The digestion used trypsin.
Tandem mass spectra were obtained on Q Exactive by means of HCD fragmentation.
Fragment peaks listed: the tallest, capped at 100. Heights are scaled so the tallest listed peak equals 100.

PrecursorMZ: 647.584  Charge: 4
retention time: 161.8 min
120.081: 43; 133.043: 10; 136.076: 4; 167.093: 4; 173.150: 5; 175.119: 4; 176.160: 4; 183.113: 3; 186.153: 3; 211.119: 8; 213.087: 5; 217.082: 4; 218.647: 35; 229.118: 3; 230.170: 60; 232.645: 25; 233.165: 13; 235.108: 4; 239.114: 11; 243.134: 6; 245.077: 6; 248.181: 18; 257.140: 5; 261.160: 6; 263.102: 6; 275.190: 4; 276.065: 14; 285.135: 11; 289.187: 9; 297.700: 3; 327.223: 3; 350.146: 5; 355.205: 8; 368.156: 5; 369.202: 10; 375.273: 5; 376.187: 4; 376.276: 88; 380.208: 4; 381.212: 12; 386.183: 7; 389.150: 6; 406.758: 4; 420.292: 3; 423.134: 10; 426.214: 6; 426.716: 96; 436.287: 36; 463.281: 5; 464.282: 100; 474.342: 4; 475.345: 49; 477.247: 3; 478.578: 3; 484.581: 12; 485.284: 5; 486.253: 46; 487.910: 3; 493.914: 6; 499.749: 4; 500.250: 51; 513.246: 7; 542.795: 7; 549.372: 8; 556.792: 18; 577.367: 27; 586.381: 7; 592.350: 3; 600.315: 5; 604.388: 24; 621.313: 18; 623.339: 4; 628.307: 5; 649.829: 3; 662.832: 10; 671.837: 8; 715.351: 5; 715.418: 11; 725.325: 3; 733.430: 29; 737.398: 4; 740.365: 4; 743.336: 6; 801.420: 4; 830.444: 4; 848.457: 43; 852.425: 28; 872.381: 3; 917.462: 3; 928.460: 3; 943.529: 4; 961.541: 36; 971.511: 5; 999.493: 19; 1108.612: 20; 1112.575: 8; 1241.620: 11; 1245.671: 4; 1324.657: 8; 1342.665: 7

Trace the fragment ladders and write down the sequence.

Since the precursor at m/z 647.584 has charge 4+, its neutral mass is 2586.307 Da.

y series, reading in from the C-terminus, initial value water plus a proton (19.018):
y1 376.276: +357.258 = K(+229.16)
y2 475.345: +99.069 = V
y3 604.388: +129.043 = E
y4 733.430: +129.042 = E
y5 848.457: +115.027 = D
y6 961.541: +113.084 = L/I
y7 1108.612: +147.071 = F
y8 1245.671: +137.059 = H
Delta (MH+ - last y): 1341.64 = unidentified residues

Stepping through the b ions from the N-terminus, beginning from a proton (1.007):
b1 327.223: +326.216 = P with the terminal +229.16
b2 464.282: +137.059 = H
b3 577.367: +113.085 = L/I
b4 737.398: +160.031 = C(+57.02)
b5 852.425: +115.027 = D
b6 999.493: +147.068 = F
b7 1112.575: +113.082 = L/I
b8 1241.620: +129.045 = E
b9 1342.665: +101.045 = T

The match is [+229.1629]-PHLC[+57.0215]DFLETHFLDEEVK[+229.1629] (calculated mass 2586.319 Da). Note that the steps do not separate L from I.

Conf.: near certain, 99%
Explained peaks: 464.282 b2, 426.716 b5 2+, 376.276 y1, 230.170 whole tag, 500.250 b6 2+, 475.345 y2, 120.081 imm F, 848.457 y5, 961.541 y6, 436.287 a2, 733.430 y4, 852.425 b5, 577.367 b3, 232.645 b2 2+, 604.388 y3, 1108.612 y7, 999.493 b6, 556.792 b7 2+, 621.313 b8 2+, 276.065 int. C[+57.0215]D, 233.165 int. FL-CO, 239.114 int. TH, 1241.620 b8, 715.418 y4-H2O, 285.135 int. HF, 369.202 b4 2+, 133.043 imm C(cam), 662.832 b9-H2O 2+, 423.134 int. C[+57.0215]DF, 289.187 b3 2+, 671.837 b9 2+, 1112.575 b7, 549.372 a3, 1324.657 b9-H2O, 211.119 int. TH-CO, 513.246 int. HFLD, 586.381 y3-H2O, 386.183 int. THF, 1342.665 b9, 261.160 int. FL, 245.077 int. DE, 493.914 b10 3+, 389.150 int. LC[+57.0215]D, 263.102 int. DF, 243.134 int. LE, 350.146 int. ETH-H2O, 368.156 int. ETH, 257.140 int. HF-CO, 830.444 y5-H2O, 623.339 y8 2+, 235.108 int. DF-CO, 737.398 b4, 740.365 b10 2+, 217.082 int. DE-CO, 376.187 int. DFL, 1245.671 y8, 943.529 y6-H2O, 327.223 b1, 917.462 y13-NH3 2+, 229.118 int. LD